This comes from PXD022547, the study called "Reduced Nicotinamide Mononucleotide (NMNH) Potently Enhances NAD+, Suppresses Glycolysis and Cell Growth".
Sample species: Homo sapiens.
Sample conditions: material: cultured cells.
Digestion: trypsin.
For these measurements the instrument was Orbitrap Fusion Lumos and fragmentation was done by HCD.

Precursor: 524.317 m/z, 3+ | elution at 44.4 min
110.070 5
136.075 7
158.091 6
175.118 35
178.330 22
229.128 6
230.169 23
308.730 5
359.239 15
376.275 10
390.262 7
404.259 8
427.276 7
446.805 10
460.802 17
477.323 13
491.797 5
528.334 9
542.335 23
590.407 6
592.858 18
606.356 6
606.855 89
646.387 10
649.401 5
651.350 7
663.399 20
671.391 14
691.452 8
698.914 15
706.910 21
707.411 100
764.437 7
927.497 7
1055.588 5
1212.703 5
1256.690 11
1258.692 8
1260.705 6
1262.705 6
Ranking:
  [+229.1629]-GK[+229.1629]YLYEIAR, high
PTMs: a TMT 6/10/11-plex tag on the N-terminus and a TMT 6/10/11-plex tag on K2 | Molecular formula: C68[13C]8H121N15[15N]2O18 | Monoisotopic mass: 1569.9285 Da | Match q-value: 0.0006 | Species: Bos taurus | Order taken from the database: G1-K2
Marked peaks:
175.118	y1
359.239	y3
651.350	y5
764.437	y6
927.497	y7
404.259	b3^2
460.802	b4^2
542.335	b5^2
1212.703	b6
606.855	b6^2
663.399	b7^2
698.914	b8^2
158.091	y1-17
229.128	y2-17
136.075	Y immonium
230.169	cleaved tag